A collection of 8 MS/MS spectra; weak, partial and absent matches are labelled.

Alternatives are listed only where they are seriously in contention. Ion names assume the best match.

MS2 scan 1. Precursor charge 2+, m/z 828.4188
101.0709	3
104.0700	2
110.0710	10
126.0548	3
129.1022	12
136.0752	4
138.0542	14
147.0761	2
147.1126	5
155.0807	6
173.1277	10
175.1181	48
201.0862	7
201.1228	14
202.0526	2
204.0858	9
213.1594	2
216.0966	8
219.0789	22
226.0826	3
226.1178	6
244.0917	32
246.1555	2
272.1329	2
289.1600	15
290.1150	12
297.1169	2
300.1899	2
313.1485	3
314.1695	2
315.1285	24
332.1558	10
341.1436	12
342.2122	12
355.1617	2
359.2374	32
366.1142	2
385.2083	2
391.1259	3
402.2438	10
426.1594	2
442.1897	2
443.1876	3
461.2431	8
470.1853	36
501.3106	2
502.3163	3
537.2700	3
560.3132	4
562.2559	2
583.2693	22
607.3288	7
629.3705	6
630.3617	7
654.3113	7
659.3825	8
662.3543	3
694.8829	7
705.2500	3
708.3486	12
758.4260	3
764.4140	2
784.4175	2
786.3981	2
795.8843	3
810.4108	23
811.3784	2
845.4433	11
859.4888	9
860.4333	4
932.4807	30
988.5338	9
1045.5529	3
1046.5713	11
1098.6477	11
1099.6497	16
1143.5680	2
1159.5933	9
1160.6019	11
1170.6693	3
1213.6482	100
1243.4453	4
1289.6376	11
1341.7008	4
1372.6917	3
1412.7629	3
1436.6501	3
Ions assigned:
  175.1181 y1 +R
  289.1600 y2 +N
  461.2431 y4 +TA
  560.3132 y5 +V
  659.3825 y6 +V
  859.4888 y8 +TV
  988.5338 y9 +E
  1213.6482 y11 +PQ
  607.3288 y11^2+
  1341.7008 y12 +Q
  244.0917 b2 +NE
  315.1285 b3 +A
  443.1876 b4 +Q
  272.1329 y2-NH3
  662.3543 y12-H2O^2+
  226.0826 b2-H2O
  297.1169 b3-H2O
  426.1594 b4-NH3
  216.0966 a2
  300.1899 int. TVV
  355.1617 int. PQE
  101.0709 immonium Q
Interpretation: NEAQPQETVVVTANR - 0.99
Formula: C68H114N22O26
Backbone bonds with an ion: 10 of 14

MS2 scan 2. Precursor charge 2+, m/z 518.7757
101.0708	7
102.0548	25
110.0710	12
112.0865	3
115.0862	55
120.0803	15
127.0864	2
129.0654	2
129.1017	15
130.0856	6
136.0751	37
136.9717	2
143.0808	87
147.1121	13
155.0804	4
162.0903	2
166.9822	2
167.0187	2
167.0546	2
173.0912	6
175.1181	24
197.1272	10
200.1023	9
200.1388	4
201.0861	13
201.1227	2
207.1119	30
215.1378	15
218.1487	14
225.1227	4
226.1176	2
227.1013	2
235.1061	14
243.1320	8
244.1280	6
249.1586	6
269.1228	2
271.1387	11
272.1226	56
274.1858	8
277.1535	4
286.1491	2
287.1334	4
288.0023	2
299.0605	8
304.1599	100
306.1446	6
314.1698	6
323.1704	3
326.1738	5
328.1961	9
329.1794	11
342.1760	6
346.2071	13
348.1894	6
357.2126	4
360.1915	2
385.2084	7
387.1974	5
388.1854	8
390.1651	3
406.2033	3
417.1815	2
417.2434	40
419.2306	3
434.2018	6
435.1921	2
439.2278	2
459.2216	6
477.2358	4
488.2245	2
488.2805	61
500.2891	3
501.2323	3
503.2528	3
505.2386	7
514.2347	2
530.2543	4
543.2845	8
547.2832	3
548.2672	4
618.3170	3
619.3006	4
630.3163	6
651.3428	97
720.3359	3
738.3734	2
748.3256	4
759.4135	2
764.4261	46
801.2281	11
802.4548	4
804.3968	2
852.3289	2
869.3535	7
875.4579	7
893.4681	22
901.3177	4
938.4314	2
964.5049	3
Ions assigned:
  147.1121 y1 +K
  218.1487 y2 +A
  346.2071 y3 +Q
  417.2434 y4 +A
  488.2805 y5 +A
  651.3428 y6 +Y
  326.1738 y6^2+
  764.4261 y7 +L
  893.4681 y8 +E
  964.5049 y9 +A
  143.0808 b2 +AA
  272.1226 b3 +E
  385.2084 b4 +L
  548.2672 b5 +Y
  619.3006 b6 +A
  129.1017 y1-H2O
  130.0856 y1-NH3
  200.1388 y2-H2O
  201.1227 y2-NH3
  328.1961 y3-H2O
  329.1794 y3-NH3
  875.4579 y8-H2O
  530.2543 b5-H2O
  115.0862 a2
  244.1280 a3
  357.2126 a4
  173.0912 int. AE-CO
  200.1023 int. AQ
  201.0861 int. AE
  207.1119 int. YA-CO
  215.1378 int. EL-CO
  225.1227 int. EL-H2O
  235.1061 int. YA
  243.1320 int. EL
  249.1586 int. LY-CO
  271.1387 int. AAQ
  277.1535 int. LY
  306.1446 int. YAA
  314.1698 int. AEL
  342.1760 int. AAQA
  348.1894 int. LYA
  434.2018 int. YAAQ
  101.0708 immonium Q
  102.0548 immonium E
  136.0751 immonium Y
Interpretation: AAELYAAQAK isolated at M+1 - 0.99
Formula: C46H74N12O15
Backbone bonds with an ion: 9 of 9

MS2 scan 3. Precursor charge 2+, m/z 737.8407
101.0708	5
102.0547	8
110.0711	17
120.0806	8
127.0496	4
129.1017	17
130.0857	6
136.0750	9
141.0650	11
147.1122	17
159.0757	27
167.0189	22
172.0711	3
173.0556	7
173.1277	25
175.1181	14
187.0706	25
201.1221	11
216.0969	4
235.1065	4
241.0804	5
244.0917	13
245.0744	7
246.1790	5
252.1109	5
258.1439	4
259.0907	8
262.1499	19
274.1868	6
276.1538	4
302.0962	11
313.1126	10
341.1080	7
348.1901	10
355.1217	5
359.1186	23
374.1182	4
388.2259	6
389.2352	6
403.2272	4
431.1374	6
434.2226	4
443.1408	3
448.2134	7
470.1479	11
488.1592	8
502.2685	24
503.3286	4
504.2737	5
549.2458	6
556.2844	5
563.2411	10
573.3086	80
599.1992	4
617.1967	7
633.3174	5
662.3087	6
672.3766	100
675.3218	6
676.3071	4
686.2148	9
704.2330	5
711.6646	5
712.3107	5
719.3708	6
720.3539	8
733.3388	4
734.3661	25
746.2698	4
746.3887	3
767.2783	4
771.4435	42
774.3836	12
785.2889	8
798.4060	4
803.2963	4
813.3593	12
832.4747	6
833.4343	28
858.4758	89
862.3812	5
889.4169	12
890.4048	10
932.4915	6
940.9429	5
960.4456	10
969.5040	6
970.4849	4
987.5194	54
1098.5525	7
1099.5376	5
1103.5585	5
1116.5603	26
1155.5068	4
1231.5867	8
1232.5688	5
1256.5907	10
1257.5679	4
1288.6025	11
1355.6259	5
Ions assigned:
  175.1181 y1 +R
  274.1868 y2 +V
  388.2259 y3 +N
  502.2685 y4 +N
  573.3086 y5 +A
  672.3766 y6 +V
  771.4435 y7 +V
  858.4758 y8 +S
  987.5194 y9 +E
  1116.5603 y10 +E
  1231.5867 y11 +D
  1288.6025 y12 +G
  187.0706 b2 +N[Deamidated]A
  244.0917 b3 +G
  359.1186 b4 +D
  488.1592 b5 +E
  617.1967 b6 +E
  704.2330 b7 +S
  803.2963 b8 +V
  556.2844 y5-NH3
  969.5040 y9-H2O
  970.4849 y9-NH3
  1098.5525 y10-H2O
  1099.5376 y10-NH3
  341.1080 b4-H2O
  470.1479 b5-H2O
  785.2889 b8-H2O
  159.0757 a2
  216.0969 a3
  173.0556 int. GD
  241.0804 int. EE-H2O
  245.0744 int. DE
  259.0907 int. EE
  302.0962 int. GDE
  374.1182 int. DEE
  431.1374 int. GDEE
  102.0547 immonium E
Interpretation: N[Deamidated]AGDEESVVANNVR - 0.99
Formula: C58H95N19O26
Backbone bonds with an ion: 12 of 13

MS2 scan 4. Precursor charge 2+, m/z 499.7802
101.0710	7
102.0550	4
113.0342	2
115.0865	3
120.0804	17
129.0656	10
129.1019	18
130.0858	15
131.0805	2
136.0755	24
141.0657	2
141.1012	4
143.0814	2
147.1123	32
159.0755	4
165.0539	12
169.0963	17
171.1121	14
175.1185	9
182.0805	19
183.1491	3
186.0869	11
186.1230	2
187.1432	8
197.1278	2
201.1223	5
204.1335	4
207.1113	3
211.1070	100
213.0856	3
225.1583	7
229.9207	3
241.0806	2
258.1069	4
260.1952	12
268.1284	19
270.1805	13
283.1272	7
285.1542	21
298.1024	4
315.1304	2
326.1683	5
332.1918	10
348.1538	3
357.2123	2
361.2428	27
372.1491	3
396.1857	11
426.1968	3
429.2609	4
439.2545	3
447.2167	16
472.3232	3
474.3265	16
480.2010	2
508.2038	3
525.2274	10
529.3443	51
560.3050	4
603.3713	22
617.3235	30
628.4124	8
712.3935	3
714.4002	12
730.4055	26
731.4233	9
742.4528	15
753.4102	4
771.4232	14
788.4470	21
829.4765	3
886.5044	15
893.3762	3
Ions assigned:
  147.1123 y1 +K
  260.1952 y2 +I
  361.2428 y3 +T
  474.3265 y4 +I
  603.3713 y5 +E
  731.4233 y6 +Q
  788.4470 y7 +G
  211.1070 b2 +LN[Ammonia-loss]
  268.1284 b3 +G
  396.1857 b4 +Q
  525.2274 b5 +E
  129.1019 y1-H2O
  130.0858 y1-NH3
  714.4002 y6-NH3
  357.2123 y6-H2O^2+
  771.4232 y7-NH3
  508.2038 b5-NH3
  315.1304 int. GQE
  101.0710 immonium Q
  102.0550 immonium E
Interpretation: LN[Ammonia-loss]GQEITIK - 0.70

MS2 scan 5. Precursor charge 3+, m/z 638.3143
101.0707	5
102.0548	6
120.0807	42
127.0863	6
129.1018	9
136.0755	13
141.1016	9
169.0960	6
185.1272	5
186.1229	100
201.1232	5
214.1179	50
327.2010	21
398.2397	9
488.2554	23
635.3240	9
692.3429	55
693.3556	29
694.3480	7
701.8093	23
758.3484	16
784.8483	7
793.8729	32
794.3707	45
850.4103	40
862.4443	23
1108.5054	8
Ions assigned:
  488.2554 y5
  635.3240 y6 +F
  692.3429 y7 +G
  862.4443 y9 +GI
  701.8093 y15^2+
  758.3484 y16^2+ +I
  793.8729 y17^2+ +A
  850.4103 y18^2+ +I
  214.1179 b2 +NV
  327.2010 b3 +I
  398.2397 b4 +A
  1108.5054 b12
  186.1229 a2
  185.1272 int. IA
  120.0807 immonium F
  794.3707 y17^2+ iso1
Interpretation: NVIAIGAGMSDGIGFGANAR with a sodium ion in place of a proton (+21.982 Da); the site is not settled - 0.40

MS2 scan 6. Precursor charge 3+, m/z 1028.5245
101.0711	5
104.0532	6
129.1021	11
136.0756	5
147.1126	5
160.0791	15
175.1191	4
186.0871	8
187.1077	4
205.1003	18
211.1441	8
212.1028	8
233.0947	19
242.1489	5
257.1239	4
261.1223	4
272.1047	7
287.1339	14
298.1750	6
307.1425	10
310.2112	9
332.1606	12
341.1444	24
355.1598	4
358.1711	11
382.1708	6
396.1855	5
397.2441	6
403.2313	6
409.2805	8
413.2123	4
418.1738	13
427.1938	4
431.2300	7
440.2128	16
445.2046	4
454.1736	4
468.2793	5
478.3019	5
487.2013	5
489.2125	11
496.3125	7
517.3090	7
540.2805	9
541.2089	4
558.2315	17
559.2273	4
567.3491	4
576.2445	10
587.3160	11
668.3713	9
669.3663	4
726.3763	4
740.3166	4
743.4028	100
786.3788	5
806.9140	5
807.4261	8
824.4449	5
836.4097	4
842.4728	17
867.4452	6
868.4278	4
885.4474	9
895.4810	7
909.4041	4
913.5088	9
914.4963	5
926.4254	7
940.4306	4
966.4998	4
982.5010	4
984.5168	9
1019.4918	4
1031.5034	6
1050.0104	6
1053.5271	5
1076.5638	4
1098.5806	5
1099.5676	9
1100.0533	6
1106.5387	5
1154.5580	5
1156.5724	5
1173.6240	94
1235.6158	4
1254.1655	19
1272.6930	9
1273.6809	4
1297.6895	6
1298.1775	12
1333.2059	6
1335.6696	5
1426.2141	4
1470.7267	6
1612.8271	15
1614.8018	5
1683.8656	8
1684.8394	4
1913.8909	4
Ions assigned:
  517.3090 y5
  743.4028 y7 +PE
  842.4728 y8 +V
  913.5088 y9 +A
  1076.5638 y10 +Y
  1173.6240 y11 +P
  587.3160 y11^2+
  1272.6930 y12 +V
  1612.8271 y15 +PNE
  806.9140 y15^2+
  1683.8656 y16 +A
  1254.1655 y24^2+
  1333.2059 y26^2+ +AS
  233.0947 b2 +MT
  418.1738 b4 +GQ
  489.2125 b5 +A
  576.2445 b6 +S
  786.3788 b8 +PL
  885.4474 b9 +V
  984.5168 b10 +V
  1470.7267 b15
  187.1077 y2-NH3
  726.3763 y7-NH3
  272.1047 b3-H2O
  558.2315 b6-H2O
  867.4452 b9-H2O
  868.4278 b9-NH3
  966.4998 b10-H2O
  205.1003 a2
  186.0871 int. GQ
  211.1441 int. PL
  212.1028 int. PN
  257.1239 int. GQA
  261.1223 int. PY
  287.1339 int. TGQ
  298.1750 int. SPL
  310.2112 int. PLV
  332.1606 int. PYA
  341.1444 int. PNE
  358.1711 int. TGQA
  397.2441 int. SPLV
  409.2805 int. PLVV
  431.2300 int. VPYA
  440.2128 int. PNEV
  496.3125 int. PLVVS
  540.2805 int. PEANK
  668.3713 int. PEANKK
  101.0711 immonium Q
  104.0532 immonium M
  136.0756 immonium Y
Interpretation: MTGQASPLVVSVNDAPNEVPYAVPEANKKG isolated at M+1 - 0.99
Formula: C134H216N36O45S
Backbone bonds with an ion: 16 of 29

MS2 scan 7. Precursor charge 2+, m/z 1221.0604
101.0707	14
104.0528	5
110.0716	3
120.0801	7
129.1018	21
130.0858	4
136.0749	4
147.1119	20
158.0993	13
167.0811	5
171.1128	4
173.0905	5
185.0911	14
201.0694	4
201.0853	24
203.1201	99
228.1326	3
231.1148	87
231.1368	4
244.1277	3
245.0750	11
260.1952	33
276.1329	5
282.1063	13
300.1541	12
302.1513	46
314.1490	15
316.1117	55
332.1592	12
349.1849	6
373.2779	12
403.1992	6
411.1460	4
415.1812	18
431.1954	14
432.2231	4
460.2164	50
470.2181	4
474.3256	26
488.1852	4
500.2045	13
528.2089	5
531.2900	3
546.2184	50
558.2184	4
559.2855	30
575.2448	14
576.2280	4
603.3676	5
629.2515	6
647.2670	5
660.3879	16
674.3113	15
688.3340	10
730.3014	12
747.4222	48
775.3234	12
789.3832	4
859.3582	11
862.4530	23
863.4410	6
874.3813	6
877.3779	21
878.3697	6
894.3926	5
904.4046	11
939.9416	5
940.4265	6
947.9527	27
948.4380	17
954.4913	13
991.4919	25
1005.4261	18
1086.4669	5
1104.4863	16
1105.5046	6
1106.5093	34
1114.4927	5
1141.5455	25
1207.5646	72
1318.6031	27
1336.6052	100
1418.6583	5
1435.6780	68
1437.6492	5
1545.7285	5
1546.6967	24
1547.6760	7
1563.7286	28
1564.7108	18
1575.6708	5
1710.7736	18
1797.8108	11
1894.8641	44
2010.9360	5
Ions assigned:
  147.1119 y1 +K
  260.1952 y2 +L
  373.2779 y3 +I
  474.3256 y4 +T
  603.3676 y5 +E
  660.3879 y6 +G
  747.4222 y7 +S
  862.4530 y8 +D
  991.4919 y9 +E
  1106.5093 y10 +D
  1207.5646 y11 +T
  1336.6052 y12 +E
  1435.6780 y13 +V
  1563.7286 y14 +Q
  1710.7736 y15 +F
  1797.8108 y16 +S
  1894.8641 y17 +P
  947.9527 y17^2+
  1105.5046 y20^2+ +AED
  231.1148 b2 +MV
  302.1513 b3 +A
  431.1954 b4 +E
  546.2184 b5 +D
  730.3014 b7 +PS
  877.3779 b8 +F
  1005.4261 b9 +Q
  1104.4863 b10 +V
  129.1018 y1-H2O
  130.0858 y1-NH3
  1318.6031 y12-H2O
  1418.6583 y13-NH3
  1545.7285 y14-H2O
  1546.6967 y14-NH3
  528.2089 b5-H2O
  859.3582 b8-H2O
  1086.4669 b10-H2O
  203.1201 a2
  403.1992 a4
  167.0811 int. PS-H2O
  171.1128 int. VA
  173.0905 int. AE-CO
  185.0911 int. PS
  201.0853 int. AE
  228.1326 int. QV
  245.0750 int. ED
  276.1329 int. FQ
  300.1541 int. VAE
  314.1490 int. PSF-H2O
  316.1117 int. AED
  332.1592 int. PSF
  415.1812 int. VAED
  460.2164 int. PSFQ
  559.2855 int. PSFQV
  101.0707 immonium Q
  104.0528 immonium M
  120.0801 immonium F
Interpretation: MVAEDPSFQVETDEDSGETILK isolated at M+1 - 0.99
Formula: C103H162N24O42S
Backbone bonds with an ion: 20 of 21

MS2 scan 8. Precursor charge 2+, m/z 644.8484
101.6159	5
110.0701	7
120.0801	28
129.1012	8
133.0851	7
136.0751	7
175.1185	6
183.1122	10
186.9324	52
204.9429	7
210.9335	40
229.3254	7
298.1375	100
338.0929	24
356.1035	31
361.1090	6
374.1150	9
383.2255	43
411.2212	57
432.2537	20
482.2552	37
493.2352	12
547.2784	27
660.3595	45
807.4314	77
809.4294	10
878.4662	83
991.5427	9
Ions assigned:
  175.1185 y1 +R
  432.2537 y4 +VTG
  547.2784 y5 +D
  660.3595 y6 +L
  807.4314 y7 +F
  878.4662 y8 +A
  991.5427 y9 +L
  183.1122 b2 +[Delta:H(2)C(2)]-VG
  298.1375 b3 +D
  411.2212 b4 +L
  482.2552 b5 +A
  383.2255 a4
  120.0801 immonium F
Interpretation: [Delta:H(2)C(2)]-VGDLAFLDVTGR - 0.90
Backbone bonds with an ion: 8 of 11

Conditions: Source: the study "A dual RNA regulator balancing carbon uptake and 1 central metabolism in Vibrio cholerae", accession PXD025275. The sample analysed here came from Vibrio cholerae O1 biovar El Tor str. N16961. Recorded for this sample: material: cell lysate immunoprecipitate; genotype: wild type with SPA-tagged vcdP over-expression plasmid; treatment: anti-FLAG pull-down; medium: LB; time: mid-log phase. Proteolysis: trypsin. Acquisition details: instrument Q Exactive Plus, fragmentation HCD.